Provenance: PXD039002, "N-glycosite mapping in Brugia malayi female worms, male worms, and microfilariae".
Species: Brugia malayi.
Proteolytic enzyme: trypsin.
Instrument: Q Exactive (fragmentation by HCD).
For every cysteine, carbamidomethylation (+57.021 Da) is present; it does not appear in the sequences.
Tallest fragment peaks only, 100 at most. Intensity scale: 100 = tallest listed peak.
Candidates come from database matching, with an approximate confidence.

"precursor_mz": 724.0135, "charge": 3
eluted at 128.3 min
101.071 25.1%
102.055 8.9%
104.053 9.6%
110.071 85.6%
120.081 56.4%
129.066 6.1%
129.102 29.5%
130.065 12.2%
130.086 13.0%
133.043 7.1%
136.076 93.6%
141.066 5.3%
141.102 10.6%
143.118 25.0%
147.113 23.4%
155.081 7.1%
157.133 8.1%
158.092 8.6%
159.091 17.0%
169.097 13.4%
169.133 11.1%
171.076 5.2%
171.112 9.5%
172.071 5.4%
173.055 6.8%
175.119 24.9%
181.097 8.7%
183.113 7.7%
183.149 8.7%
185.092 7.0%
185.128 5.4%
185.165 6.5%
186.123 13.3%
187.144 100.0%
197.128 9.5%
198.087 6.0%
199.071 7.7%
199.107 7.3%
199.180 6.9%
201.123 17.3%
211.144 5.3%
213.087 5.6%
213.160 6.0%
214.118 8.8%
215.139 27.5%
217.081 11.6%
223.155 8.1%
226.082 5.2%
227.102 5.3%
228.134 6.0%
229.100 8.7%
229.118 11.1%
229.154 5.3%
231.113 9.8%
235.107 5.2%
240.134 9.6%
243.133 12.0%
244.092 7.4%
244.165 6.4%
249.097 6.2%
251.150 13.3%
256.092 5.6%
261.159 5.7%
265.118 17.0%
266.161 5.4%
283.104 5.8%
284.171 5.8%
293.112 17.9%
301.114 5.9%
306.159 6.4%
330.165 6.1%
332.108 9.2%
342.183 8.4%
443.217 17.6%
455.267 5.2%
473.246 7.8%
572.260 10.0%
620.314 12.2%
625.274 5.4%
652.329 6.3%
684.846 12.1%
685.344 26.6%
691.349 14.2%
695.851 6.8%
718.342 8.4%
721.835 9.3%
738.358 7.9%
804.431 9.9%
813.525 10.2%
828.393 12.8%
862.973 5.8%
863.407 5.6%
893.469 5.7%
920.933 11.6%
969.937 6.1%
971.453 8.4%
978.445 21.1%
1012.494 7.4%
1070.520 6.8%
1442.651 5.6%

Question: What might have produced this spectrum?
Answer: TLDGQNVTDDVNNVLEHMR (near certain)

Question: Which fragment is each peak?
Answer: Imm-Q at 101.07, Imm-E at 102.06, Imm-M at 104.05, Imm-H at 110.07, y1-NH3 at 158.09, y1 at 175.12, a2 at 187.14, b2-H2O at 197.13, b2 at 215.14, internal DGQ at 301.11, y2 at 306.16, b3 at 330.17, internal TDD at 332.11, y3 at 443.22, y4 at 572.26, y5 at 685.34, y12²⁺ at 721.84, y14²⁺ at 828.39, y16²⁺ at 920.93, y17-NH3²⁺ at 969.94, y17²⁺ at 978.45, y8 at 1012.49

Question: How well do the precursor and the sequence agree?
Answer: The m/z calculates to 724.0113, so the error is +3.1 ppm.

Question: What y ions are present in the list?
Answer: y1, y2, y3, y4, y5, y8, y12, y14, y16 and y17.

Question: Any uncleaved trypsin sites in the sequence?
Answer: It has none.